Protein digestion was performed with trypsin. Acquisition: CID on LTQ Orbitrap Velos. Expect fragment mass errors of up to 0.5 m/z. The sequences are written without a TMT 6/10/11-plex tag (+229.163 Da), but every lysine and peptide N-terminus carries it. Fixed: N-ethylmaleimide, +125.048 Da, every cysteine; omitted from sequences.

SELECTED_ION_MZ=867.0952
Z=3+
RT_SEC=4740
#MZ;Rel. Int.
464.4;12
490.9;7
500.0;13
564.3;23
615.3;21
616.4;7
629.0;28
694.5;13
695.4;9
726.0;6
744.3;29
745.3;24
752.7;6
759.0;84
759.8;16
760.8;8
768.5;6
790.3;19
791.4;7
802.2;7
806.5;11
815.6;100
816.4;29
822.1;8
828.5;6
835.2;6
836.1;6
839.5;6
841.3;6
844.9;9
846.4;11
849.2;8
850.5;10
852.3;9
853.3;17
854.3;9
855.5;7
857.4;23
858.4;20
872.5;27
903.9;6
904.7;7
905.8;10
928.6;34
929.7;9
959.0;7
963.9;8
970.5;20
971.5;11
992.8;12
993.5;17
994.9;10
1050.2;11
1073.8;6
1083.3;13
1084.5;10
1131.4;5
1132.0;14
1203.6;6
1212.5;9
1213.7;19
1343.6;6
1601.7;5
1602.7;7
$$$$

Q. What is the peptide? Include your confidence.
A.
1) SSTGIDHAEEMELLLENYYR, probability 0.99

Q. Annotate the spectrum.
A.
y4: 615.3
y5: 744.3
y6: 857.4
y7: 970.5
y9: 1212.5
y10: 1343.6
y12: 1601.7
y14++: 905.8
b6: 790.3
b7++: 464.4
b8++: 500.0
b9++: 564.3
b10++: 629.0
b11++: 694.5
b12++: 759.0
b13++: 815.6
b15++: 928.6
b16++: 992.8
b17++: 1050.2
y6-H2O: 839.5
b13-H2O++: 806.5
y4 13C: 616.4
b6 13C: 791.4
y7 13C: 971.5

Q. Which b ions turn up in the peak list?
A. b6, b7, b8, b9, b10, b11, b12, b13, b15, b16 and b17.

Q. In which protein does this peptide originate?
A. Magnesium transporter MRS2 homolog, mitochondrial (Mrs2, Q5NCE8), residues 273 to 292.

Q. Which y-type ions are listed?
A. y4, y5, y6, y7, y9, y10, y12 and y14.